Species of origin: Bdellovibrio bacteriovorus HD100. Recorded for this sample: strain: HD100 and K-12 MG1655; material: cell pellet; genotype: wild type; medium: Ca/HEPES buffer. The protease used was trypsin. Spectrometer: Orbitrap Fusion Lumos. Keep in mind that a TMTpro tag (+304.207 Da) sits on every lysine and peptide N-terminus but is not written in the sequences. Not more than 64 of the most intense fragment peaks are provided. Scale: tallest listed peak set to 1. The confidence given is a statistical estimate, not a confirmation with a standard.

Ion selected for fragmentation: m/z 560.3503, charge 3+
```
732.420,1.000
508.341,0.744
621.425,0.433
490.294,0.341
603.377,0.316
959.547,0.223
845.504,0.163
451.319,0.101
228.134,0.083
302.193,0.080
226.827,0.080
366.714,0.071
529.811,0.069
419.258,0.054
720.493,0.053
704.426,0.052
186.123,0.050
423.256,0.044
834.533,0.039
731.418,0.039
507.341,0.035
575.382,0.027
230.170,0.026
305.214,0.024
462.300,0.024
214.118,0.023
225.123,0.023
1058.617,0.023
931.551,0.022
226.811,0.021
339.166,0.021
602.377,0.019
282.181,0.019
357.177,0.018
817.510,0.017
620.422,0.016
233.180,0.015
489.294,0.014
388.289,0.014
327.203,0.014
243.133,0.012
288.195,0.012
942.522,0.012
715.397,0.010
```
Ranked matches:
- NALEINVLGK: 99%
Modified residues: only the fixed ones; Monoisotopic mass: 1678.0275 Da; Precursor mass error: +1.0 ppm; Matched intensity: 87%; Measured neutral mass: 1678.029 Da; Stretches of unproven order: none
Interpreted peaks:
m/z 186.123: int NV-CO
m/z 214.118: int NV
m/z 225.123: int LE-H2O
m/z 228.134: int IN
m/z 243.133: int LE
m/z 305.214: cleaved tag
m/z 327.203: int INV
m/z 339.166: int EIN-H2O
m/z 357.177: int EIN
m/z 419.258: b1+
m/z 451.319: y1+
m/z 462.300: a2+
m/z 490.294: b2+
m/z 508.341: y2+
m/z 575.382: a3+
m/z 603.377: b3+
m/z 621.425: y3+
m/z 704.426: a4+
m/z 715.397: b4-NH3+
m/z 720.493: y4+
m/z 732.420: b4+
m/z 817.510: y5-NH3+
m/z 834.533: y5+
m/z 845.504: b5+
m/z 931.551: a6+
m/z 942.522: b6-NH3+
m/z 959.547: b6+
m/z 1058.617: b7+